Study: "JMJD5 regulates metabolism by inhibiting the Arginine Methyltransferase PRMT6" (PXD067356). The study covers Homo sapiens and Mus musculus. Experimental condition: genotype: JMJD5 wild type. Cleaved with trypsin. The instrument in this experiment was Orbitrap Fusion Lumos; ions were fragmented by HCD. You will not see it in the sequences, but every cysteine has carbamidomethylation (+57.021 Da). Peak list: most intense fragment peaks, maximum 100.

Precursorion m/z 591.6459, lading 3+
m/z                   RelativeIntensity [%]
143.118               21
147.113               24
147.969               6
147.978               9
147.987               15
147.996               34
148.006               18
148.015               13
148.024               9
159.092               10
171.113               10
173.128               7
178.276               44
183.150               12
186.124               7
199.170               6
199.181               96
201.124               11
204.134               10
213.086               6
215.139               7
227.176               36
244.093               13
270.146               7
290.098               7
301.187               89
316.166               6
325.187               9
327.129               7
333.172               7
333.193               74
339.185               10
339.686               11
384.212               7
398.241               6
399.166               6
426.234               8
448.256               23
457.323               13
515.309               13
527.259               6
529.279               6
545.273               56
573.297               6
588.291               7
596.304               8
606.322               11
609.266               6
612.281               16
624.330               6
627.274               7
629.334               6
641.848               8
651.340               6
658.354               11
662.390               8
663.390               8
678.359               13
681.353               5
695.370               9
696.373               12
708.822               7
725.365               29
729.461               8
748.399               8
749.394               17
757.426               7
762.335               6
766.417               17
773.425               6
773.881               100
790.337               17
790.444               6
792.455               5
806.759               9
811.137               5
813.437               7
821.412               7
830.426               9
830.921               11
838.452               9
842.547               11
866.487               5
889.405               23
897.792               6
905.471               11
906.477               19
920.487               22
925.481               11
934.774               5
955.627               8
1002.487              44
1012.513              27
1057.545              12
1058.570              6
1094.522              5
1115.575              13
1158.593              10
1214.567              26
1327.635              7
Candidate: LLSSDVTHYVIPDWK
Chance of being right: 99%
Modifications: none | Chemical formula: C83H125N19O24 | Error: +0.8 ppm | Taxon: Homo sapiens | Residues the ladder does not order: S3-D5, P12-D13
Peak annotations: y1+ at 147.113; y2+ at 333.193; y4+ at 545.273; y5+ at 658.354; y6+ at 757.426; y7+ at 920.487; y8+ at 1057.545; y8++ at 529.279; y9+ at 1158.593; y10++ at 629.334; y13++ at 773.881; y14++ at 830.426; b2+ at 227.176; b10+ at 1115.575; y2-NH3+ at 316.166; y4-H2O+ at 527.259; y14-H2O++ at 821.412; a2+ at 199.181; int. SSD at 290.098; int. PDW at 399.166; imm W at 159.092; y14++ isotope at 830.921